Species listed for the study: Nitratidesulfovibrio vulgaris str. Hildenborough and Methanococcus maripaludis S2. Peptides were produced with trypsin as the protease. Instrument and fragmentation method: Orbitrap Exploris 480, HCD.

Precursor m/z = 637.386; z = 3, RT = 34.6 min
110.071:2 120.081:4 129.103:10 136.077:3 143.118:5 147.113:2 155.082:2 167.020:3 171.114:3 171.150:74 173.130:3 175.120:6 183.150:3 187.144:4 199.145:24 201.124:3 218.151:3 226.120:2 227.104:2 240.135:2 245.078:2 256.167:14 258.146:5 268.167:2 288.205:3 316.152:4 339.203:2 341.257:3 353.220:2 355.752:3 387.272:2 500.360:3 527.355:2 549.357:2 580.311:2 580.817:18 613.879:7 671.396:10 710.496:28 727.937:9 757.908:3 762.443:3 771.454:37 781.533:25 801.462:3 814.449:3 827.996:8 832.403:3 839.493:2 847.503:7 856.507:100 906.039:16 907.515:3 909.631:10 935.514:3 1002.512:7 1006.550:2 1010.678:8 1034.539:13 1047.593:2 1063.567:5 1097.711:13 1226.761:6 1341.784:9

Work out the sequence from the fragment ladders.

The neutral mass of the precursor (m/z 637.386, 3+) is 1909.136 Da.

y series read C-terminus first; origin at water plus a proton (19.018):
y1 175.120: +156.102 = R
y2 288.205: +113.085 = L/I
y3 387.272: +99.067 = V
y4 500.360: +113.088 = L/I
y6 710.496: +210.136 = maybe L/I + P; order not shown
y7 781.533: +71.037 = A
y8 909.631: +128.098 = K
y9 1010.678: +101.047 = T
y10 1097.711: +87.033 = S
y11 1226.761: +129.050 = E
y12 1341.784: +115.023 = D
Taking the last y ion from MH+ leaves 568.36 = an unresolved gap

b ladder (N-terminus first), start = proton (1.007):
b2 199.145: +198.138 = perhaps V + V
b3 256.167: +57.022 = G

Joining the ladders at b 256.167 and y 1341.784: 313.20 = an unresolved gap

Putting the steps together: <gap 198.138>G<gap 313.20>DESTKA<gap 210.136>LVLR. This is not a full sequence. Leu and Ile weigh the same, so both are written L.

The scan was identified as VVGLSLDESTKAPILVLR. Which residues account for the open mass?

VV accounts for the 198.138 gap (calc. 198.137).
LSL accounts for the 313.20 gap (calc. 313.200).
PI accounts for the 210.136 gap (calc. 210.137).
The whole peptide comes to 1909.125 Da, against 1909.136 measured.

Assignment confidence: 99%
Fragment ions: y16^2 at 856.507, a2 at 171.150, y14^2 at 771.454, y6 at 710.496, y7 at 781.533, b2 at 199.145, y17^2 at 906.039, b3 at 256.167, y10 at 1097.711, y12^2 at 671.396, y8 at 909.631, y13^2 at 727.937, y12 at 1341.784, y9 at 1010.678, y15^2 at 827.996, y11^2 at 613.879, y16-H2O^2 at 847.503, y1 at 175.120, y11 at 1226.761, internal GLS at 258.146, internal GL-CO at 143.118, internal SLD at 316.152, y4 at 500.360, y2 at 288.205, internal LS-CO at 173.130, y6^2 at 355.752, internal GL at 171.114, internal LS at 201.124, b15^2 at 762.443, y3 at 387.272, internal GLS-H2O at 240.135, y10^2 at 549.357, internal DE at 245.078